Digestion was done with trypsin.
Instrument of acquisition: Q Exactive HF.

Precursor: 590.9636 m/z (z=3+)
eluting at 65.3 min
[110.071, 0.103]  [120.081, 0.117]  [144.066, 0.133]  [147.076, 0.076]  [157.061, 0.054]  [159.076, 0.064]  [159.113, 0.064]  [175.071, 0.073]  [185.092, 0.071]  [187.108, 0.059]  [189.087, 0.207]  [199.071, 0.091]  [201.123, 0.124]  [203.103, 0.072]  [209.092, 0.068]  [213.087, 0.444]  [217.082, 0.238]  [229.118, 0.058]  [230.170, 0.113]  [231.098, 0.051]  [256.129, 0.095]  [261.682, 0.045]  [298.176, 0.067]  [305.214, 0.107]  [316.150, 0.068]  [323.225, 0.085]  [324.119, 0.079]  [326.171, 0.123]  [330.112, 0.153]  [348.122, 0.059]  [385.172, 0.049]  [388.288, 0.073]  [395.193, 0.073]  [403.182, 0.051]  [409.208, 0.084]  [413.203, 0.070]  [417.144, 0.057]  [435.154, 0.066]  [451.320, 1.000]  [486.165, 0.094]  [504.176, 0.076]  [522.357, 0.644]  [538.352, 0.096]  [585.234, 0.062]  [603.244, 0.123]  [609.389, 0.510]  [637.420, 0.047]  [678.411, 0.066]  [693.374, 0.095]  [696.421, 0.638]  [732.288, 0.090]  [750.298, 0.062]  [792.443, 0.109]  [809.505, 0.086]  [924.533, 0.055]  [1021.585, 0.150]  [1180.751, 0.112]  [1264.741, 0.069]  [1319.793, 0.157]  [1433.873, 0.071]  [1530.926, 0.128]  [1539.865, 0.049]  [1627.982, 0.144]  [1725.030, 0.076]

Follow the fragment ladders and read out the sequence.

Precursor m/z 590.9636 at 3+ works out to 1769.869 Da neutral mass.

From a start of water plus a proton (19.018), the y ions read from the C-terminal end:
y1 451.320: +432.302 = K(+304.21)
y2 522.357: +71.037 = A
y3 609.389: +87.032 = S
y4 696.421: +87.032 = S
y5 809.505: +113.084 = L/I
y6 924.533: +115.028 = D
y7 1021.585: +97.052 = P
MH+ - last y ion: 749.29 = residues left unassigned

We read the b series from the N-terminus, starting from a proton (1.007):
b2 217.082: +216.075 = perhaps D + T, or E + S (order unknown)
b3 348.122: +131.040 = M
b4 435.154: +87.032 = S
b(n) 750.298: +315.144 = residues left unassigned

These singly charged ions give only part of the sequence: <216.075>MS<315.144>PDLSSAK[+304.2071]. I and L are not distinguished.

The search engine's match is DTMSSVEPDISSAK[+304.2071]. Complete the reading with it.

216.075 Da is DT, whose residues add up to 216.075.
315.144 Da is SVE, whose residues add up to 315.143.
Its calculated mass is 1769.868 Da, and the precursor gives 1769.869.

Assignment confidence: 0.99
Interpreted peaks: 451.320 y1 | 522.357 y2 | 261.682 y2++ | 609.389 y3 | 696.421 y4 | 809.505 y5 | 924.533 y6 | 1021.585 y7 | 217.082 b2 | 348.122 b3 | 435.154 b4 | 750.298 b7 | 678.411 y4-H2O | 199.071 b2-H2O | 330.112 b3-H2O | 417.144 b4-H2O | 504.176 b5-H2O | 603.244 b6-H2O | 732.288 b7-H2O | 189.087 a2 | 147.076 internal SS-CO | 157.061 internal SS-H2O | 159.076 internal SA | 159.113 internal SV-CO | 175.071 internal SS | 185.092 internal PD-CO | 187.108 internal SV | 201.123 internal IS | 213.087 internal PD | 229.118 internal VE | 316.150 internal SVE | 326.171 internal VEP | 403.182 internal SSVE | 413.203 internal SVEP | 305.214 tag ion